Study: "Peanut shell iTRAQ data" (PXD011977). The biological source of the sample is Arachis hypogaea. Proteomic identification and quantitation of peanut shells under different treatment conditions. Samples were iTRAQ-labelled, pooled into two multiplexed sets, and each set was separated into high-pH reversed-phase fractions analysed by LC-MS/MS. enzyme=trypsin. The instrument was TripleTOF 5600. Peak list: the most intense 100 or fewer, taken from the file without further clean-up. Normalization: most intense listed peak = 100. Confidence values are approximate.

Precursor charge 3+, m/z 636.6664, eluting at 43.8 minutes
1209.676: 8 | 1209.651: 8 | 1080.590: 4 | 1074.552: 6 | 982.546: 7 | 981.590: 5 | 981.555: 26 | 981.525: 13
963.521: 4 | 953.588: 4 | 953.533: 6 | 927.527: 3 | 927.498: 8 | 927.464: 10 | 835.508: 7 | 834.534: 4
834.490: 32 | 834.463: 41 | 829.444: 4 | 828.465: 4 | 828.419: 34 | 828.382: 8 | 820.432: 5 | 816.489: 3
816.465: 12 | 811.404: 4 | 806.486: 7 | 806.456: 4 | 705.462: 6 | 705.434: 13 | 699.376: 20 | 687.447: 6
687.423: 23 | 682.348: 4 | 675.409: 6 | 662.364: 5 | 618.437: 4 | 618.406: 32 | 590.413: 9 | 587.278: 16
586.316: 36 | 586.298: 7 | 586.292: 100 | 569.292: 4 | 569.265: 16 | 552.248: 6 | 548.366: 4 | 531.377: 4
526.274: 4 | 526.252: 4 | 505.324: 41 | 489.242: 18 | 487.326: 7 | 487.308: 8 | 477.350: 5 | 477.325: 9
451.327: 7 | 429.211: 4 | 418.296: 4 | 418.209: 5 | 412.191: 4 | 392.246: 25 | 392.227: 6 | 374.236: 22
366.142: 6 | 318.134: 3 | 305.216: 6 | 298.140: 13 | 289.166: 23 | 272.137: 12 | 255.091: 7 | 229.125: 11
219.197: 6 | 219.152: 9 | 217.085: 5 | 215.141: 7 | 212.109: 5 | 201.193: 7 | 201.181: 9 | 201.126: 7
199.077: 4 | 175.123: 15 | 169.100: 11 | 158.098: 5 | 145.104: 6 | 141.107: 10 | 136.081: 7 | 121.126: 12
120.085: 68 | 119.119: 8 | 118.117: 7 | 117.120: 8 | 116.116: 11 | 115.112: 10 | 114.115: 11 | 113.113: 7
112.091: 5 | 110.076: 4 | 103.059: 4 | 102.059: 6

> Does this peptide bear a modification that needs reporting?
Yes, it has an iTRAQ 8-plex tag on the N-terminus.

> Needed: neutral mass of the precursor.
From (m/z − 1.00728) × 3 we get 1906.977 Da.

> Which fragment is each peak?
ion	m/z
y(5)	586.292
b(2)	505.324
y(7)	828.419
b(5)	834.490
b(3)	618.406
b(6)	981.555
b(1)	392.246
y(2)	289.166
b(4)-H2O	687.423
y(6)	699.376
y(4)	489.242
y(5)-NH3	569.265
internal PAE	298.140
b(4)	705.434
b(5)-H2O	816.465
y(2)-NH3	272.137
reporter ion	116.116
reporter ion	114.115
reporter ion	115.112
a(3)	590.413
a(2)	477.325
y(8)	927.498
b(8)	1209.676
reporter ion	119.119
reporter ion	117.120
reporter ion	118.117
b(2)-H2O	487.326
reporter ion	113.113
y(9)	1074.552
y(3)	418.209
y(7)-NH3	811.404
y(6)-NH3	682.348

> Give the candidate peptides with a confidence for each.
(itraq8)-SLLSEFVEIPAENR (confident)

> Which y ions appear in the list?
y2, y3, y4, y5, y6, y7, y8 and y9.

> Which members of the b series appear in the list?
b1, b2, b3, b4, b5, b6 and b8.

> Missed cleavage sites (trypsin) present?
Zero.